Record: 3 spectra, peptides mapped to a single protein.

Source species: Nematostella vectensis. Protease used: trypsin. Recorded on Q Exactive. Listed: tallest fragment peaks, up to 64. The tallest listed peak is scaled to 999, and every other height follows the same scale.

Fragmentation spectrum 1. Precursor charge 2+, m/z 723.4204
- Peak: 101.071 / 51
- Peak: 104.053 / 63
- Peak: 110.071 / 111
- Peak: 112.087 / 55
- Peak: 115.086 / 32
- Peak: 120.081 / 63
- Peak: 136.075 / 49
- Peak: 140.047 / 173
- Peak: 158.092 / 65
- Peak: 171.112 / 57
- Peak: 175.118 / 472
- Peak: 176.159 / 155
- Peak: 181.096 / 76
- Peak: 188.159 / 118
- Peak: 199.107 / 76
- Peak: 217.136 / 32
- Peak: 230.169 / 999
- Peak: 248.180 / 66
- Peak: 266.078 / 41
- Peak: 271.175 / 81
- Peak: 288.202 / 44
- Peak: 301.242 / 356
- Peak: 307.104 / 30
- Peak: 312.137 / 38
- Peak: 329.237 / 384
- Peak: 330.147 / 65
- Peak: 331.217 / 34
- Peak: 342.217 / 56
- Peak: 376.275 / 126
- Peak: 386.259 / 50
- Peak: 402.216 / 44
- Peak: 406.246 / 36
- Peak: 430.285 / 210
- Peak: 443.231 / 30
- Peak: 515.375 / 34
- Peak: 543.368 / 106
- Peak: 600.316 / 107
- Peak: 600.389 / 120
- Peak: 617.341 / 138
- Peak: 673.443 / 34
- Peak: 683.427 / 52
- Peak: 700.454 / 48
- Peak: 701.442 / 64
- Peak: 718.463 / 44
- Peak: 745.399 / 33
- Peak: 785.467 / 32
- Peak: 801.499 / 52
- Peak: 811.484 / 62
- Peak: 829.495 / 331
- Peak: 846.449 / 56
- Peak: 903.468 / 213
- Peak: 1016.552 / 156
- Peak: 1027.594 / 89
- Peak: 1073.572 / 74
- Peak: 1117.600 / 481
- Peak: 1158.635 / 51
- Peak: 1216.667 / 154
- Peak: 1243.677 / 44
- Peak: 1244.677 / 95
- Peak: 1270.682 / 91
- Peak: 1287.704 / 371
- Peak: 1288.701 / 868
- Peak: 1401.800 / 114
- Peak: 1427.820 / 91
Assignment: (+229.16)-VTLGTQPTMLR [99%]
Interpreted peaks:
230.169  whole tag
1117.600  y10
175.118  y1
329.237  b1
301.242  a1
829.495  b6
903.468  y8
430.285  b2
1016.552  y9
617.341  y5
600.389  b4
600.316  y5-NH3
543.368  b3
1027.594  b8
271.175  y2-NH3
181.096  internal PT-H2O
199.107  internal PT
330.147  internal PTM
158.092  y1-NH3
701.442  b5
104.053  imm. M
811.484  b6-H2O
171.112  internal LG
846.449  y7
112.087  imm. R-NH3
683.427  b5-H2O
801.499  a6
101.071  imm. Q
1158.635  b9
288.202  y2
402.216  y3-NH3
312.137  internal PTM-H2O
515.375  a3
673.443  a5
745.399  y6
443.231  y8-H2O^2+

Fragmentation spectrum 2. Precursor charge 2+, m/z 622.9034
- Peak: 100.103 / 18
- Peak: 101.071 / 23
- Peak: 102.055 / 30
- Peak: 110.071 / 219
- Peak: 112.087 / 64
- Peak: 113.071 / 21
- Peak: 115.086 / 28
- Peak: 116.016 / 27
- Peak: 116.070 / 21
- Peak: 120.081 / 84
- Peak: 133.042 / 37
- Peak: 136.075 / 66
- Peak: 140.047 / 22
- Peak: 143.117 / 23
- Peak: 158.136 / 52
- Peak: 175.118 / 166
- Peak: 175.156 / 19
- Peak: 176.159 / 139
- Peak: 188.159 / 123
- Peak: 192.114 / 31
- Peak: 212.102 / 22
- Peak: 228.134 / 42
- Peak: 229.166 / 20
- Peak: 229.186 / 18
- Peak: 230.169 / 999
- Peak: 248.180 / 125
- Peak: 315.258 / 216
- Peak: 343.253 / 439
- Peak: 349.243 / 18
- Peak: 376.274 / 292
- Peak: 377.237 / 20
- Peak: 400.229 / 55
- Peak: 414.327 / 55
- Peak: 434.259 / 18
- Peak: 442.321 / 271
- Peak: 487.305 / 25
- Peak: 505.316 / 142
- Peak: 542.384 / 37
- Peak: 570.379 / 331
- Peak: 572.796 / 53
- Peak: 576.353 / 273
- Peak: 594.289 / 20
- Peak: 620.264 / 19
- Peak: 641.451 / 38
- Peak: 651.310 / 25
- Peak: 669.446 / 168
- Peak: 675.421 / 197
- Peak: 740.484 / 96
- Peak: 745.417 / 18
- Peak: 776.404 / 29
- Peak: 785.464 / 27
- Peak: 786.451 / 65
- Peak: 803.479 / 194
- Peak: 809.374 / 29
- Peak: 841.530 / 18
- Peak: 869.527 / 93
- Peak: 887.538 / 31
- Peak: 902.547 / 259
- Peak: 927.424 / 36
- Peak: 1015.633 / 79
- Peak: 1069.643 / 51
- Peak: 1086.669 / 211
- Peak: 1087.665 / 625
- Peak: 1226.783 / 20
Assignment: (+229.16)-LVQVAEK(+229.16) [99%]
Interpreted peaks:
230.169  whole tag
343.253  b1
570.379  b3
376.274  y1
576.353  y3
442.321  b2
902.547  y6
315.258  a1
675.421  y4
803.479  y5
669.446  b4
505.316  y2
740.484  b5
869.527  b6
786.451  y5-NH3
414.327  a2
228.134  internal VQ
641.451  a4
542.384  a3
102.055  imm. E
785.464  y5-H2O
487.305  y2-H2O
101.071  imm. Q
841.530  a6

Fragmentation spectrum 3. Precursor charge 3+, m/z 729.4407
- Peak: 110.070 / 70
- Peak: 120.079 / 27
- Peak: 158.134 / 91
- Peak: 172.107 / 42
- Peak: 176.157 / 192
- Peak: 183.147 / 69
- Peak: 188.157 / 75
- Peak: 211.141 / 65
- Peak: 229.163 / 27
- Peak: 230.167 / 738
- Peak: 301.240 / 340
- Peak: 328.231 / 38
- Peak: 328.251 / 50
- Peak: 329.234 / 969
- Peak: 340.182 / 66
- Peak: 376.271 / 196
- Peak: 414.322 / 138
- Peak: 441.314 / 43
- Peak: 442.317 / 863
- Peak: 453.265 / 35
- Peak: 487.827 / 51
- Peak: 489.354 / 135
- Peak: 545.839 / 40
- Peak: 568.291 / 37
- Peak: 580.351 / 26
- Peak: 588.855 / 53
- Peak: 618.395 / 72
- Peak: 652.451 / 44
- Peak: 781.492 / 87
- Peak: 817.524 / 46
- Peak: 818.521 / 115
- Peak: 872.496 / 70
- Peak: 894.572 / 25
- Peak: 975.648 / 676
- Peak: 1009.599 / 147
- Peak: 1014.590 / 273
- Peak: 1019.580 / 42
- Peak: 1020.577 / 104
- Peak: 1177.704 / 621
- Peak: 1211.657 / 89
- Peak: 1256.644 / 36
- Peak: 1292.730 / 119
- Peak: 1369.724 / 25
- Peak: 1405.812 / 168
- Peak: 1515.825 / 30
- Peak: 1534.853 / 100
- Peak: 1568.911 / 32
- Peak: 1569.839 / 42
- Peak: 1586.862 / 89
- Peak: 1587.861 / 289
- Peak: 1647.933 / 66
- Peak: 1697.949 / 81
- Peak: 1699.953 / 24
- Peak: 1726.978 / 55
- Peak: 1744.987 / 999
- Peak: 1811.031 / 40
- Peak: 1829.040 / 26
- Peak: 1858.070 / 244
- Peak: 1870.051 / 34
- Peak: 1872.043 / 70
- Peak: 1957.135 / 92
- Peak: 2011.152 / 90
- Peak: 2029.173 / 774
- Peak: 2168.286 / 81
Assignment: (+229.16)-VIPLELDSDK(+229.16)ELK(+229.16) [99%]
Interpreted peaks:
1744.987  y11
329.234  b1
442.317  b2
230.167  whole tag
975.648  y4
1177.704  y6
301.240  a1
1858.070  y12
376.271  y1
1405.812  y8
1009.599  b7
414.322  a2
489.354  y2
1292.730  y7
1534.853  y9
1211.657  b9
781.492  b5
1697.949  b11
618.395  y3
183.147  internal IP-CO
340.182  internal PLE
1647.933  y10
211.141  internal IP
1726.978  y11-H2O
652.451  b4
545.839  y5^2+
1811.031  b12
568.291  internal PLELD
453.265  internal IPLE
1568.911  b10
580.351  y6-H2O^2+
894.572  b6

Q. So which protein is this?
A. DNA damage-binding protein 1 (NEMVEDRAFT_v1g241997, A7S0J1).

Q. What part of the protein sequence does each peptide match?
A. VIPLELDSDKELK (140-152), VTLGTQPTMLR (638-648), LVQVAEK (871-877).

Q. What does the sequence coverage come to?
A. Coverage 3% (31/1157 residues).